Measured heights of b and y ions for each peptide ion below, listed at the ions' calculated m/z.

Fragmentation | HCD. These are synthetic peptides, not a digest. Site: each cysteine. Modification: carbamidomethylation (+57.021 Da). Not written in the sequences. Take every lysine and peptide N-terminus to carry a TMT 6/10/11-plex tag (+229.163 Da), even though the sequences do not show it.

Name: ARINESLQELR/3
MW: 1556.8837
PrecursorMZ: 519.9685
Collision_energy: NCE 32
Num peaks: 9
175.119 23 y1+
288.203 62 y2+
507.301 15 b7++
545.304 8 y4+
571.330 31 b8++
635.851 100 b9++
658.388 8 y5+
692.393 15 b10++
745.420 15 y6+

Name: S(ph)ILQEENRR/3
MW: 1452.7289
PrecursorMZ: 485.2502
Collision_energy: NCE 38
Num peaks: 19
166.114 6 y2++
175.119 74 y1+
223.135 100 y3++
287.656 57 y4++
331.220 3 y2+
352.178 13 y5++
397.169 28 b1+
416.207 21 y6++
445.263 13 y3+
472.749 35 y7++
510.253 13 b2+
529.291 20 y8++
574.306 5 y4+
623.337 25 b3+
703.348 5 y5+
751.395 5 b4+
831.407 2 y6+
880.438 2 b5+
1009.480 2 b6+

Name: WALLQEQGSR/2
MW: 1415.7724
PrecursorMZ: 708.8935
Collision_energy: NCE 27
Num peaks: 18
175.119 29 y1+
262.151 3 y2+
319.172 9 y3+
416.250 81 b1+
447.231 68 y4+
487.287 58 b2+
576.274 14 y5+
600.371 70 b3+
704.332 29 y6+
713.455 55 b4+
817.416 41 y7+
841.513 40 b5+
930.500 42 y8+
970.556 57 b6+
1001.537 100 y9+
1098.615 18 b7+
1155.636 8 b8+
1242.668 16 b9+

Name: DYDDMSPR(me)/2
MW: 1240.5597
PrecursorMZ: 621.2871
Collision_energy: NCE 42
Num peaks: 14
189.135 39 y1+
286.187 24 y2+
345.197 44 b1+
373.219 8 y3+
504.260 71 y4+
508.260 10 b2+
619.287 27 y5+
623.287 35 b3+
734.314 5 y6+
738.314 100 b4+
869.355 19 b5+
897.377 16 y7+
956.387 12 b6+
1053.440 1 b7+

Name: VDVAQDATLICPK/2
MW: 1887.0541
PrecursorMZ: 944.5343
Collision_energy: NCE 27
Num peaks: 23
329.239 22 b1+
376.276 12 y1+
444.266 55 b2+
473.328 100 y2+
543.334 28 b3+
614.371 21 b4+
633.359 80 y3+
742.430 19 b5+
746.443 32 y4+
857.457 56 b6+
859.527 13 y5+
928.494 16 b7+
960.575 14 y6+
1029.541 15 b8+
1031.612 34 y7+
1142.625 16 b9+
1146.639 11 y8+
1255.710 28 b10+
1274.698 8 y9+
1345.735 8 y10+
1415.740 12 b11+
1444.803 9 y11+
1559.830 4 y12+

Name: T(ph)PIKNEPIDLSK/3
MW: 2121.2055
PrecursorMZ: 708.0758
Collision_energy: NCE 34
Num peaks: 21
376.276 16 y1+
411.184 63 b1+
451.281 5 y6++
463.308 22 y2+
489.793 5 b4++
546.815 5 b5++
576.392 45 y3+
611.336 23 b6++
621.321 3 b3+
659.862 3 b7++
691.419 25 y4+
716.404 4 b8++
751.453 14 y9++
773.918 7 b9++
804.503 4 y5+
807.995 2 y10++
830.460 2 b10++
856.522 100 y11++
901.556 41 y6+
1030.598 4 y7+
1144.641 6 y8+

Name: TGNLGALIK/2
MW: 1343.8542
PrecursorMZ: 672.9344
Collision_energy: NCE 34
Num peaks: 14
331.218 30 b1+
376.276 100 y1+
388.239 15 b2+
489.360 51 y2+
502.282 47 b3+
602.444 30 y3+
615.366 44 b4+
730.502 69 y5+
743.425 43 b6+
843.586 18 y6+
856.509 56 b7+
957.629 7 y7+
969.593 43 b8+
1014.651 30 y8+

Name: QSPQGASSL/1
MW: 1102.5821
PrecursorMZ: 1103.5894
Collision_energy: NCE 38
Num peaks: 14
219.134 3 y2+
306.166 1 y3+
358.229 100 b1+
434.225 2 y5+
445.261 91 b2+
542.314 5 b3+
562.283 2 y6+
659.336 15 y7+
670.372 25 b4+
727.394 25 b5+
746.368 4 y8+
798.431 22 b6+
885.463 12 b7+
972.495 4 b8+

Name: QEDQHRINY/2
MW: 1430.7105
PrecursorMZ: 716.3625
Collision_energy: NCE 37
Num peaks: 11
358.229 23 b1+
487.271 16 b2+
512.262 43 b6++
568.804 11 b7++
602.298 100 b3+
625.826 23 b8++
730.357 44 b4+
830.427 92 y6+
867.416 13 b5+
945.454 17 y7+
1074.496 31 y8+

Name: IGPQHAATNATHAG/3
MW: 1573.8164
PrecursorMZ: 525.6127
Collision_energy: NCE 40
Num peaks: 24
147.076 2 y2+
284.135 27 y3+
343.254 15 b1+
381.727 48 b5++
385.183 6 y4+
400.276 44 b2+
417.245 37 b6++
452.764 22 b7++
456.220 2 y5+
475.726 2 y10++
497.328 5 b3+
503.288 9 b8++
560.309 18 b9++
570.263 2 y6+
595.828 16 b10++
625.387 100 b4+
646.351 1 b11++
671.311 3 y7+
742.348 5 y8+
762.446 6 b5+
813.385 4 y9+
833.483 4 b6+
904.520 2 b7+
950.444 1 y10+

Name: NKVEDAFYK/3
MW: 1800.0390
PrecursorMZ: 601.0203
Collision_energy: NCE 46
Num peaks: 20
344.213 35 b1+
351.239 20 b2++
376.276 45 y1+
400.773 8 b3++
465.295 17 b4++
522.808 100 b5++
539.339 39 y2+
558.327 14 b6++
631.861 3 b7++
686.407 14 y3+
701.471 7 b2+
757.445 23 y4+
800.539 3 b3+
872.472 9 y5+
929.582 4 b4+
1001.514 7 y6+
1044.609 23 b5+
1100.583 3 y7+
1115.646 5 b6+
1262.714 1 b7+

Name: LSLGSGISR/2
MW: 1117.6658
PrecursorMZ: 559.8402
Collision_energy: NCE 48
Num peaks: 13
175.119 100 y1+
262.151 22 y2+
343.254 48 b1+
430.286 55 b2+
432.257 12 y4+
519.289 3 y5+
543.370 24 b3+
576.310 13 y6+
600.392 29 b4+
687.424 30 b5+
689.394 10 y7+
744.445 45 b6+
776.426 20 y8+

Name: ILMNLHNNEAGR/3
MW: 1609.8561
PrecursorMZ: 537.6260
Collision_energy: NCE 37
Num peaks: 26
175.119 10 y1+
232.140 4 y2+
303.178 18 y3+
343.254 18 b1+
399.186 29 y7++
432.220 9 y4+
455.728 3 y8++
456.338 37 b2+
476.286 7 b6++
512.750 1 y9++
533.307 8 b7++
546.263 28 y5+
578.270 2 y10++
587.379 42 b3+
590.329 4 b8++
634.812 3 y11++
654.850 4 b9++
660.306 85 y6+
690.369 1 b10++
701.422 100 b4+
718.880 1 b11++
797.365 33 y7+
814.506 41 b5+
910.449 4 y8+
1024.492 4 y9+
1155.532 2 y10+

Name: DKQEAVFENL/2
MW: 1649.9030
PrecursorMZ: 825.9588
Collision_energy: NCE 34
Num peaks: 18
132.102 3 y1+
246.145 10 y2+
345.197 13 b1+
375.187 1 y3+
515.800 100 b5++
522.256 1 y4+
565.335 87 b6++
638.869 36 b7++
702.455 2 b2+
703.390 37 b8++
760.411 16 b9++
830.514 3 b3+
959.556 6 b4+
1030.593 12 b5+
1129.662 8 b6+
1276.730 3 b7+
1306.720 1 y9+
1405.773 2 b8+